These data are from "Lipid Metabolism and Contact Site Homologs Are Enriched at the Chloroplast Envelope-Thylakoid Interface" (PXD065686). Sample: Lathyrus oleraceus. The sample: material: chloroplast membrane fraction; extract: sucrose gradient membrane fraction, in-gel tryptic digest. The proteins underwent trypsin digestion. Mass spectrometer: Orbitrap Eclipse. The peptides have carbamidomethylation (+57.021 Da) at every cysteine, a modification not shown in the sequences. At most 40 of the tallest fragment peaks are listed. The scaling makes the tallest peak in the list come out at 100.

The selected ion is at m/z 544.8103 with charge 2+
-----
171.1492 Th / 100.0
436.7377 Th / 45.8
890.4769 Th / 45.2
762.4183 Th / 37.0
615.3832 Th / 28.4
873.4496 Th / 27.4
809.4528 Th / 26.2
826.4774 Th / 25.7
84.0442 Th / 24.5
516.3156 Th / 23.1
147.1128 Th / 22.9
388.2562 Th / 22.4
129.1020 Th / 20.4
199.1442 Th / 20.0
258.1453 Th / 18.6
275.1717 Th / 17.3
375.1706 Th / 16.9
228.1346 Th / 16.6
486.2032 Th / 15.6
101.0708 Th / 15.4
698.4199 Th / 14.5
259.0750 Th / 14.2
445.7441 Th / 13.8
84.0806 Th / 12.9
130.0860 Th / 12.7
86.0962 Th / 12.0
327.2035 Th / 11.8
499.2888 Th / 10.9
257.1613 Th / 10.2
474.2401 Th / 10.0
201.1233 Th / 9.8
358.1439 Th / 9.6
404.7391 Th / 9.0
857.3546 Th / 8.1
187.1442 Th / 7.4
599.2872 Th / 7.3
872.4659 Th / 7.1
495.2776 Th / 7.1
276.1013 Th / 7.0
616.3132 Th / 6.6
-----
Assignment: VVQM(ox)VQIQK [0.99]
Calculated monoisotopic mass: 1087.6060 Da
Error: +0.1 ppm
Explained intensity: 78%
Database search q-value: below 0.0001
From protein: LETM1-like protein (KIW84_031263, A0A9D5B040)
Species: Pisum sativum
Identified fragments: 147.1128 -> y1, 275.1717 -> y2, 388.2562 -> y3, 516.3156 -> y4, 615.3832 -> y5, 762.4183 -> y6, 890.4769 -> y7, 445.7441 -> y7(2+), 495.2776 -> y8(2+), 199.1442 -> b2, 327.2035 -> b3, 474.2401 -> b4, 129.1020 -> y1-18, 130.0860 -> y1-17, 257.1613 -> y2-18, 258.1453 -> y2-17, 499.2888 -> y4-17, 698.4199 -> y6-64, 826.4774 -> y7-64, 873.4496 -> y7-17, 171.1492 -> a2, 228.1346 -> int. VQ, 276.1013 -> int. QM(ox), 375.1706 -> int. VQM(ox), 84.0442 -> immonium Q-17, 84.0806 -> immonium K-17, 86.0962 -> immonium L/I, 101.0708 -> immonium Q